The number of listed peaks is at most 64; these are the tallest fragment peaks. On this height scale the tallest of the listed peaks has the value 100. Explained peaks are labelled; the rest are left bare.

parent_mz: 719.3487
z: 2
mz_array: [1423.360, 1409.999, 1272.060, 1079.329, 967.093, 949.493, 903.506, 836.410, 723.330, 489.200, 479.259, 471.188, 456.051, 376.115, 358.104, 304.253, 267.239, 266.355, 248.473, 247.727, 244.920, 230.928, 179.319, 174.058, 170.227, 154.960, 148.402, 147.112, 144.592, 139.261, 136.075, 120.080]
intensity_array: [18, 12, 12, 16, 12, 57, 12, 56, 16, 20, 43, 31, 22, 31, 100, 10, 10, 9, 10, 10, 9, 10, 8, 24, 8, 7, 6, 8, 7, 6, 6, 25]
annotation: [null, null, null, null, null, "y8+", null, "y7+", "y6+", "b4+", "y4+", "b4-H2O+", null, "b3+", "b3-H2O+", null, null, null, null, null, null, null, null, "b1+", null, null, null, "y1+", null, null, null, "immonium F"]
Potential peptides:
#1 (+42.01)-MDSLLLEDFGQK (0.99)
Modified residues: acetylation on the N-terminus; Monoisotopic mass: 1436.6857 Da; Precursor error: -2.0 ppm; Share of listed intensity explained: 65%; Backbone bonds with an ion: 7 of 11; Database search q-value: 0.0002; Measured neutral mass: 1436.683 Da; Residues whose order the peaks leave open: D2-S3, E7-D8, F9-Q11

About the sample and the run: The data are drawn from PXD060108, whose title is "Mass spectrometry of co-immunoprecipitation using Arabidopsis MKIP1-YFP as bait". Organism of origin: Arabidopsis thaliana. Experimental condition: strain: Col-0; extract: anti-YFP co-immunoprecipitate. The peptides come from proteins digested with trypsin. Spectrometer: Q Exactive. The software merged each recognised isotope cluster into one peak at charge 1.